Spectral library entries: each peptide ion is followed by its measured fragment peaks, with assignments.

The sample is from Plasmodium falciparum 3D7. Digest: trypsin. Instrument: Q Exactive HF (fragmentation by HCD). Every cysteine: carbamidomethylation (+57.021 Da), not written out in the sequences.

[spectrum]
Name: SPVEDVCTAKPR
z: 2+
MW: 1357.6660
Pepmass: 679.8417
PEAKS
Mz 95.061 Int 90
Mz 100.539 Int 66
Mz 102.055 Int 74 imm(E)
Mz 110.071 Int 360
Mz 120.081 Int 93
Mz 125.071 Int 76
Mz 127.039 Int 77
Mz 127.975 Int 69
Mz 129.102 Int 177
Mz 130.086 Int 161
Mz 136.075 Int 173
Mz 147.112 Int 116
Mz 157.097 Int 649 a2
Mz 169.133 Int 275 int. PV-28
Mz 169.197 Int 70
Mz 175.118 Int 233 y1
Mz 183.112 Int 75
Mz 185.092 Int 704 b2
Mz 196.072 Int 86
Mz 197.127 Int 161 int. PV
Mz 212.140 Int 73
Mz 242.088 Int 76
Mz 266.150 Int 165 b3-18
Mz 272.171 Int 395 y2
Mz 284.159 Int 283 b3
Mz 326.169 Int 93 int. PVE
Mz 400.267 Int 98 y3
Mz 413.200 Int 91 b4
Mz 441.194 Int 153 int. PVED
Mz 471.300 Int 107 y4
Mz 528.228 Int 252 b5
Mz 572.350 Int 260 y5
Mz 599.314 Int 72
Mz 636.331 Int 145 y11(2+)
Mz 732.384 Int 674 y6
Mz 747.875 Int 175
Mz 831.449 Int 472 y7
Mz 946.473 Int 614 y8
Mz 1057.487 Int 88
Mz 1075.518 Int 999 y9
Mz 1174.314 Int 101
Mz 1174.569 Int 507 y10
Match confidence: almost certain

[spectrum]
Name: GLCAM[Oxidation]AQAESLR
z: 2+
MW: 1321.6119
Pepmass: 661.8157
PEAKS
Mz 97.571 Int 108
Mz 98.083 Int 98
Mz 110.071 Int 175
Mz 129.102 Int 242
Mz 133.043 Int 854 imm(C(cam))
Mz 141.066 Int 133
Mz 143.118 Int 599 a2
Mz 147.113 Int 115
Mz 155.081 Int 100
Mz 171.112 Int 161 b2
Mz 175.118 Int 371 y1
Mz 183.078 Int 119
Mz 204.080 Int 280
Mz 220.162 Int 999
Mz 220.189 Int 716
Mz 232.075 Int 171
Mz 240.133 Int 301
Mz 311.173 Int 120
Mz 321.310 Int 95
Mz 331.142 Int 211 b3
Mz 375.235 Int 321 y3
Mz 379.109 Int 222 int. CAM[Oxidation]
Mz 462.823 Int 104
Mz 504.277 Int 177 y4
Mz 575.315 Int 559 y5
Mz 615.740 Int 386
Mz 625.741 Int 145
Mz 633.746 Int 123
Mz 643.743 Int 291
Mz 703.372 Int 442 y6
Mz 774.410 Int 750 y7
Mz 857.446 Int 534 y8-64
Mz 921.452 Int 249 y8
Mz 928.476 Int 441
Mz 992.478 Int 265 y9
Mz 1088.505 Int 241
Match confidence: almost certain